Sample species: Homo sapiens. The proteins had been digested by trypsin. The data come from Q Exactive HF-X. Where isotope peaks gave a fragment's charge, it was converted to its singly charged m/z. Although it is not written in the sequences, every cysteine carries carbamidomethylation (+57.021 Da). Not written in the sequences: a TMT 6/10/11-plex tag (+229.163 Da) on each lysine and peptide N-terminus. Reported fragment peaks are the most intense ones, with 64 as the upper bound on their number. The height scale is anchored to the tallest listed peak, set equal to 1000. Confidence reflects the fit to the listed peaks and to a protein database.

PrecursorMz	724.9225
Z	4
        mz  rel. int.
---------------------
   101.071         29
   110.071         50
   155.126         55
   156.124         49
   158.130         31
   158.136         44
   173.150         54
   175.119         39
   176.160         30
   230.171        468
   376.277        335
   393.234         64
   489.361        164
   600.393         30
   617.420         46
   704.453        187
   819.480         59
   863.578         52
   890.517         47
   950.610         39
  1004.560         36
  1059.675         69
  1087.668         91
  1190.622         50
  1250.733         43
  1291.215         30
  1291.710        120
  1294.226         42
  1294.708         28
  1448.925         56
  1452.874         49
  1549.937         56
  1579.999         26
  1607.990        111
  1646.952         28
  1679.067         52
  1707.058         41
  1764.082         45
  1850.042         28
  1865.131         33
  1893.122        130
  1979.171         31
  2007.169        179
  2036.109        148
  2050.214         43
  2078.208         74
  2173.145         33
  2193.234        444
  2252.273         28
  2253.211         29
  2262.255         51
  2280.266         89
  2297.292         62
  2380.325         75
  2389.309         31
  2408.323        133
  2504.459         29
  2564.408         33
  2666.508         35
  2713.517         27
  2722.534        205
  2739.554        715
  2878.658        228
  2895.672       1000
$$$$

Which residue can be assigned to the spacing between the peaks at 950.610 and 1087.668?
Observed 137.058, residue mass 137.059, matched to histidine (H).

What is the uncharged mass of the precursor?
The expression (m/z − 1.00728) × 4 evaluates to 2895.661 Da.

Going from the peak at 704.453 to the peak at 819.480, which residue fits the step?
The step is 115.027; aspartate (D) has residue mass 115.027 and matches it.

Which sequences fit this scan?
{"YIKSHYKVGENADSQIK": "high"}

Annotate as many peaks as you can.
- 376.277: y1
- 489.361: y2
- 617.420: y3
- 704.453: y4
- 819.480: y5
- 890.517: y6
- 1004.560: y7
- 1190.622: y9
- 1646.952: y11
- 2504.459: y16
- 393.234: b1
- 863.578: b3
- 950.610: b4
- 1087.668: b5
- 1250.733: b6
- 1607.990: b7
- 1707.058: b8
- 1764.082: b9
- 1893.122: b10
- 2007.169: b11
- 2078.208: b12
- 2193.234: b13
- 2280.266: b14
- 2408.323: b15
- 600.393: y3-NH3
- 2262.255: b14-H2O
- 1059.675: a5
- 1579.999: a7
- 1679.067: a8
- 1865.131: a10
- 1979.171: a11
- 2050.214: a12
- 2252.273: a14
- 2380.325: a15
- 101.071: imm Q
- 110.071: imm H
- 230.171: whole tag

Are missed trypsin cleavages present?
The chain stayed uncut after K3 and K7, which makes 2.

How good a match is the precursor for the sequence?
The mass error is -0.7 ppm, as the calculated m/z is 724.9230.